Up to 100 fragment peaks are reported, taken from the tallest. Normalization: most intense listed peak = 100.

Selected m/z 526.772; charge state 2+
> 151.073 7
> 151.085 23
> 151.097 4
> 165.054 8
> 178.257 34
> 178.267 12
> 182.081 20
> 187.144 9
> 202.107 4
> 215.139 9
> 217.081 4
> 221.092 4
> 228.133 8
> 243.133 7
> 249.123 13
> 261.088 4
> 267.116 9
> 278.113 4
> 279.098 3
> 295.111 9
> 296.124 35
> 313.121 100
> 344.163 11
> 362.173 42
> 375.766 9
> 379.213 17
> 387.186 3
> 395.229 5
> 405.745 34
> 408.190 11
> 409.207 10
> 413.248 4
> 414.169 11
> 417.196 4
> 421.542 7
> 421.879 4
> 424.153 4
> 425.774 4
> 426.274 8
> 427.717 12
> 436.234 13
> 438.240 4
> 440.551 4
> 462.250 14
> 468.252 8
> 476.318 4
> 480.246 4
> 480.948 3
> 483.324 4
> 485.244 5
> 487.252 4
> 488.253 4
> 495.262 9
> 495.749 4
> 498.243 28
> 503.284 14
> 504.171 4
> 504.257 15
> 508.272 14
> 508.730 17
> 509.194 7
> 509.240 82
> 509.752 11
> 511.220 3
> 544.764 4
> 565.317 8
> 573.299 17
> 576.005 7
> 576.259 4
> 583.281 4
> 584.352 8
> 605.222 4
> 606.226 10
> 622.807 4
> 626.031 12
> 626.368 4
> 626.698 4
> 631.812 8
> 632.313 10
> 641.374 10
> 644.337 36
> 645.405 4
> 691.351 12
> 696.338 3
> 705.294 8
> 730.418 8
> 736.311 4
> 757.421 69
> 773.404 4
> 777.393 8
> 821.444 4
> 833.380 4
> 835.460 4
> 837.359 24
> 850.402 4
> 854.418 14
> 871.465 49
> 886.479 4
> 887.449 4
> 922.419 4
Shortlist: {"RESSLALNY": "almost certain, 99%"}
Modified residues: none
Monoisotopic mass: 1051.5298 Da
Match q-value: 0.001
Source protein: Nuclear receptor corepressor 2 (NCOR2, Q9Y618)
Position in protein: 1716-1724
Neutral mass: 1051.529 Da
Residues whose order the peaks leave open: R1-L5
Peak identities:
- y1, 182.081
- y2, 296.124
- y3, 409.207
- y4, 480.246
- b5, 573.299
- b6, 644.337
- b7, 757.421
- b7^2, 379.213
- b8, 871.465
- b8^2, 436.234
- y2-H2O, 278.113
- y2-NH3, 279.098
- b8-NH3^2, 427.717
- internal ESSL, 417.196

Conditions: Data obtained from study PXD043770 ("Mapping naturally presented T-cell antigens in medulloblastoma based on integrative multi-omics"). Sample: Homo sapiens. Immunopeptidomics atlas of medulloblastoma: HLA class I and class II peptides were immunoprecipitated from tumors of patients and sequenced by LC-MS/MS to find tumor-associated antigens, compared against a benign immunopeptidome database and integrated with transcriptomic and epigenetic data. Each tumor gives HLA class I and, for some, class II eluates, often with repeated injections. Experimental condition: material: brain tumor tissue; clinical group: medulloblastoma; extract: HLA class I immunoprecipitation (W6/32). Digestion protocol: none (no protease). Fragmentation was carried out by CID, with Orbitrap Fusion Lumos as the instrument.